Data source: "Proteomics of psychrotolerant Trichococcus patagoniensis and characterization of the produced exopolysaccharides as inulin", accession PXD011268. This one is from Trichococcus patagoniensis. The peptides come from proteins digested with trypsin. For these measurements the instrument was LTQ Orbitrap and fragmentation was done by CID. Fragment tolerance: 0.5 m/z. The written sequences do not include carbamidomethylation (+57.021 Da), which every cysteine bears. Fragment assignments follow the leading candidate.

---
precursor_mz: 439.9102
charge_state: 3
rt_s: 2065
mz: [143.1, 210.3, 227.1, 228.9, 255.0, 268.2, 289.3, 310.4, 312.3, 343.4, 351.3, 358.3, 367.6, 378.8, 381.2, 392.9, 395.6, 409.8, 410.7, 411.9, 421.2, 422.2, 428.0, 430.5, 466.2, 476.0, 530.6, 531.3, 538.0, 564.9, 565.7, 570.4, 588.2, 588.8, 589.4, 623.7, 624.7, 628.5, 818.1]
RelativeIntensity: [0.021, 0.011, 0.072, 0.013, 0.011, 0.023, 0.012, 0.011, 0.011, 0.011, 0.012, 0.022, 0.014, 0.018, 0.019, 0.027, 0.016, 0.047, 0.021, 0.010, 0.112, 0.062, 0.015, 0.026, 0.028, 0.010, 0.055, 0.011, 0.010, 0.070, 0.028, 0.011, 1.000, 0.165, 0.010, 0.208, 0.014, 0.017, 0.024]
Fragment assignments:
588.2 → y10++
392.9 → y10+++
623.7 → y11++ +A
143.1 → b2+ +AA
Proposed sequence: AADEIADMLIKK [fairly high]
Modified residues: none
Chemical formula: C57H100N14O19S
Theoretical neutral mass: 1316.7010 Da
Mass error: +5.9 ppm
Intensity explained: 55%
Backbone bonds with an ion: 2 of 11
Precursor neutral mass: 1316.709 Da